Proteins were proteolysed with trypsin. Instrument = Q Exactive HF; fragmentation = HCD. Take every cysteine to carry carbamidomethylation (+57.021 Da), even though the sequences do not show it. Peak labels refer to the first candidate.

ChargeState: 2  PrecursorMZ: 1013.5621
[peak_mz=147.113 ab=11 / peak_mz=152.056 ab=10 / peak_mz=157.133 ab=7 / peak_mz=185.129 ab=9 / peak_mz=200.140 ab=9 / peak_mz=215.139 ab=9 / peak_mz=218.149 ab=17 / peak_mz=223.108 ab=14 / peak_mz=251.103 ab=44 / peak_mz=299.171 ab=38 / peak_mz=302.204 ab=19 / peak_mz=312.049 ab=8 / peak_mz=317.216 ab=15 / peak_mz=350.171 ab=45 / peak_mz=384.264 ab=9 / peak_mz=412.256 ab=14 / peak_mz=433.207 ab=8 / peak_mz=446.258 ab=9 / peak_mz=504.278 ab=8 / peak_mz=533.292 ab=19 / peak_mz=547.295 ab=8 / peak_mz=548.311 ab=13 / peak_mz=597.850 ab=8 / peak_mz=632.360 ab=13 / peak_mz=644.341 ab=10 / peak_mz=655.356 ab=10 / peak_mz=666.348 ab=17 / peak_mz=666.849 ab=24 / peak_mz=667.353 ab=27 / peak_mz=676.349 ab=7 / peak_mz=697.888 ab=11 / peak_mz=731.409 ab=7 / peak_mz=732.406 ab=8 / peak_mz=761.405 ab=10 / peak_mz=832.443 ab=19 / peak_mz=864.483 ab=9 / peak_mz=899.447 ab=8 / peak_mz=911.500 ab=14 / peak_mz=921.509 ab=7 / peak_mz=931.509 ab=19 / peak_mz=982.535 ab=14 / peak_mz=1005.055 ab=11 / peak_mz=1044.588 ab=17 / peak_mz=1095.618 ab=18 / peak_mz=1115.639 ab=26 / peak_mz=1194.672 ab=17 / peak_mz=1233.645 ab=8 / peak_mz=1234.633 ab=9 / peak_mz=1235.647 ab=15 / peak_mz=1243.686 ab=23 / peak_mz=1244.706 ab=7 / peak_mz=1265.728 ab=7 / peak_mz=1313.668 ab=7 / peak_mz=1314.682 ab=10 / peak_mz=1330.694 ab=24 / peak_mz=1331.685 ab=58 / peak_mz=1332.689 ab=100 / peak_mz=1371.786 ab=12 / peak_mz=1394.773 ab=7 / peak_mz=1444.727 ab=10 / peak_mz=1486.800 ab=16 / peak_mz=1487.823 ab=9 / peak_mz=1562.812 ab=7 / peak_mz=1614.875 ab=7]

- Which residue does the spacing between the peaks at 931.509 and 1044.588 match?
  The interval measures 113.079 and matches leucine or isoleucine (L/I), residue mass 113.084.

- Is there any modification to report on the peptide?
  No, nothing to report.

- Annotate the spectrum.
  * 147.11 = y1+
* 218.15 = y2+
* 317.22 = y3+
* 446.26 = y4+
* 533.29 = y5+
* 632.36 = y6+
* 761.41 = y7+
* 832.44 = y8+
* 931.51 = y9+
* 1044.59 = y10+
* 1115.64 = y11+
* 1243.69 = y12+
* 1371.79 = y13+
* 1486.80 = y14+
* 1614.88 = y15+
* 864.48 = y16++
* 921.51 = y17++
* 185.13 = b2+
* 299.17 = b3+
* 412.26 = b4+
* 911.50 = b8+
* 982.54 = b9+
* 1095.62 = b10+
* 548.31 = b10++
* 1194.67 = b11+
* 597.85 = b11++
* 1265.73 = b12+
* 1394.77 = b13+
* 697.89 = b13++
* 200.14 = y2-H2O+
* 157.13 = a2+
* 384.26 = a4+
* 1005.06 = precursor-NH3++

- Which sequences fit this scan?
  ALNLQDKQAIVAEVSEVAK
Assignment confidence: 0.99

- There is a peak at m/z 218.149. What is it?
  The peak at m/z 218.149 is assigned to y2+, which represents the last 2 residues (AK), charge 1+.

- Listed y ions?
  y1, y2, y3, y4, y5, y6, y7, y8, y9, y10, y11, y12, y13, y14, y15, y16 and y17.

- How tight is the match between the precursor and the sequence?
  m/z calculated: 1013.5626. Resulting error: -0.5 ppm.

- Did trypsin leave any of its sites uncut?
  Missed after K7; count 1.